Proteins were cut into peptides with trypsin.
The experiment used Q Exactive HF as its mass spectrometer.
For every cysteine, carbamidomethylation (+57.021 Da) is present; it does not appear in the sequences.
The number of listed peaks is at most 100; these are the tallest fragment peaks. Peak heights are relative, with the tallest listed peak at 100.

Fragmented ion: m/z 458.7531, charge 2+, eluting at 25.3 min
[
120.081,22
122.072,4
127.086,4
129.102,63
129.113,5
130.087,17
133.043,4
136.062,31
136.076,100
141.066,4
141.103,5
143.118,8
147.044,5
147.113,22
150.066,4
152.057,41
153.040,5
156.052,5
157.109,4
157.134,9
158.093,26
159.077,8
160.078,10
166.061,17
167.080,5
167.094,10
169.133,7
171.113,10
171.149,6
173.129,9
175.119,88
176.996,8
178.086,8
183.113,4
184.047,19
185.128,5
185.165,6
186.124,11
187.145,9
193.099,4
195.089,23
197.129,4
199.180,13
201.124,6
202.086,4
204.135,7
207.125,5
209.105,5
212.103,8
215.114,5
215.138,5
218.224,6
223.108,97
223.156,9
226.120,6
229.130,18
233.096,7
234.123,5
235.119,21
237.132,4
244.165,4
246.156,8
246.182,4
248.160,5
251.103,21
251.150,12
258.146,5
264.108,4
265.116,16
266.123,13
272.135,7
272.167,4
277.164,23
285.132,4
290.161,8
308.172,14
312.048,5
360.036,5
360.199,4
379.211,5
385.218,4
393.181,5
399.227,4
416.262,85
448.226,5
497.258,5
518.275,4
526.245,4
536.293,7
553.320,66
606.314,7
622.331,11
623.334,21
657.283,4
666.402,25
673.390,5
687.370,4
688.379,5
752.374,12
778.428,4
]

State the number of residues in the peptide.
Length: 8 residues.

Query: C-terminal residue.
R, that is, arginine.

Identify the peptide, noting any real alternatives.
SYIHGLAR (good)

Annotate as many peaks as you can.
* 129.113 = immonium R
* 136.076 = immonium Y
* 143.118 = internal GL-CO
* 157.109 = y1-H2O
* 157.134 = internal LA-CO
* 158.093 = y1-NH3
* 167.094 = internal HG-CO
* 171.113 = internal GL
* 175.119 = y1
* 185.128 = internal LA
* 195.089 = internal HG
* 223.108 = a2
* 223.156 = internal IH-CO
* 229.130 = y2-NH3
* 246.156 = y2
* 251.103 = b2
* 251.150 = internal IH
* 277.164 = y5^2+
* 308.172 = internal IHG
* 379.211 = internal HGLA
* 416.262 = y4
* 536.293 = y5-NH3
* 553.320 = y5
* 666.402 = y6

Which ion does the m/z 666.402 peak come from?
For m/z 666.402, the assignment is y6: the last 6 residues (IHGLAR), charge 1+.

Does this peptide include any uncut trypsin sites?
Missed cleavages: none.

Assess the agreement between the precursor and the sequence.
The mass error is -1.1 ppm, as the calculated m/z is 458.7536.